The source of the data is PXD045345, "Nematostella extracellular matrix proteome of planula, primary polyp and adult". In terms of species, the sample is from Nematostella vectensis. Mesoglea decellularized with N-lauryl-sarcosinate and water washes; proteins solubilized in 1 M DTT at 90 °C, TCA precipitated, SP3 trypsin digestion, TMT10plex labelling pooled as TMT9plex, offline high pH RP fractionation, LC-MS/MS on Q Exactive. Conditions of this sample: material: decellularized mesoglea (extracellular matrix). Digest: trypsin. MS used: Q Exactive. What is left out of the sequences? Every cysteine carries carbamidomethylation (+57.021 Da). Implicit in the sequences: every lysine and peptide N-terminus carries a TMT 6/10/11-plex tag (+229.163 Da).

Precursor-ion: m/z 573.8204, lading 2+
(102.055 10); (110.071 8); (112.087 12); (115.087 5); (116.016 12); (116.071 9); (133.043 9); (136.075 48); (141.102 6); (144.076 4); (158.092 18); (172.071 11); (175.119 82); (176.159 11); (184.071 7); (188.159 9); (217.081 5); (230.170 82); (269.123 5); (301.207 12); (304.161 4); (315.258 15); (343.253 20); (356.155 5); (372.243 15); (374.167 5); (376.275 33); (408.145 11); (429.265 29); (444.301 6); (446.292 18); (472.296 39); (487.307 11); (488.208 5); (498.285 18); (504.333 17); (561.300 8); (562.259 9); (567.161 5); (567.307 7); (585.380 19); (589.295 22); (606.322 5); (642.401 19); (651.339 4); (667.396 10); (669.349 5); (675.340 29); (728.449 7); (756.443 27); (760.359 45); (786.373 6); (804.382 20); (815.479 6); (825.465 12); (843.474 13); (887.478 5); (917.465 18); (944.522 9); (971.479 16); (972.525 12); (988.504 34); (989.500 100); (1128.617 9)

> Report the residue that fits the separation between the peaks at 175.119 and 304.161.
Delta = 129.042; match: glutamate (E) (residue mass 129.043).

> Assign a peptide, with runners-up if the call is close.
LELGNSER - 0.99

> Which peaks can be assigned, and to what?
ion	m/z
immonium E	102.06
immonium R-NH3	112.09
y1-NH3	158.09
y1	175.12
whole tag	230.17
y2	304.16
a1	315.26
b1	343.25
y3-NH3	374.17
a2	444.30
b2	472.30
y4-NH3	488.21
y5	562.26
b3	585.38
b4	642.40
y6	675.34
a5	728.45
b5	756.44
y7-H2O	786.37
y7	804.38
a6	815.48
b6-H2O	825.47
b6	843.47
a7	944.52
b7	972.53

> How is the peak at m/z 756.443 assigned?
Ion: b5. m/z: 756.443. Corresponds to the first 5 residues (LELGN), charge 1+.

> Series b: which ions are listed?
b1, b2, b3, b4, b5, b6 and b7.